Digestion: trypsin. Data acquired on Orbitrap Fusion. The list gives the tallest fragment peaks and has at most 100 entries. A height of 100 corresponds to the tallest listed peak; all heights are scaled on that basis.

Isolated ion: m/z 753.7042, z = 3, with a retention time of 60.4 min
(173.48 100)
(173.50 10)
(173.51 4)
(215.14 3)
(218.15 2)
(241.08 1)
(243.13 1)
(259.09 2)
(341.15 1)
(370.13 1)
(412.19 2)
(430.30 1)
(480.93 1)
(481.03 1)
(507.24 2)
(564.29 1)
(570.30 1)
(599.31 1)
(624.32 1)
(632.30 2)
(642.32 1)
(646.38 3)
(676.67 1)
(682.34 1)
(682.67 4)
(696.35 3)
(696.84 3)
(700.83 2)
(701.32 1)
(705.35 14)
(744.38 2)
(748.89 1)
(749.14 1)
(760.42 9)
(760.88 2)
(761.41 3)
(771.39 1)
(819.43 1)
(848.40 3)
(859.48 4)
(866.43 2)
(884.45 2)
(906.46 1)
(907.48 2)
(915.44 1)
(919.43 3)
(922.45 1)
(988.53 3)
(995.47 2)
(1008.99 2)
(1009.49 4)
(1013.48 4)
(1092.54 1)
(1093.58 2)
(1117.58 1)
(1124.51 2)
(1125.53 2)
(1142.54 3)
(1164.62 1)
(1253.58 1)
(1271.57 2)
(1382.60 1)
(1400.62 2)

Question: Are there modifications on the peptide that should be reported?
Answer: No, none to report.

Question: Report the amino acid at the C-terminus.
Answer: Residue: lysine (K).

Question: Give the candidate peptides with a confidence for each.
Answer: {"ELNERLEEEEEVNSELVAK": "99%"}

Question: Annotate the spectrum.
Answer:
| m/z | ion |
|---|---|
| 215.14 | a2 |
| 218.15 | y2 |
| 243.13 | b2 |
| 430.30 | y4 |
| 507.24 | b8++ |
| 624.32 | b5-H2O |
| 642.32 | b5 |
| 646.38 | y6 |
| 760.42 | y7 |
| 859.48 | y8 |
| 866.43 | b7-H2O |
| 884.45 | b7 |
| 988.53 | y9 |
| 995.47 | b8-H2O |
| 1008.99 | y17++ |
| 1009.49 | y17++ isotope |
| 1013.48 | b8 |
| 1117.58 | y10 |
| 1124.51 | b9-H2O |
| 1142.54 | b9 |
| 1253.58 | b10-H2O |
| 1271.57 | b10 |
| 1382.60 | b11-H2O |
| 1400.62 | b11 |

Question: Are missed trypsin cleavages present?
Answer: missed=1; after R5.

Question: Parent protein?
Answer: Myosin-13 (MYH13, A0A4X1SGN4), residues 926 to 944; the same sequence is also encoded elsewhere (other genes: 4).

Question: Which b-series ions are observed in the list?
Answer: b2, b5, b7, b8, b9, b10 and b11.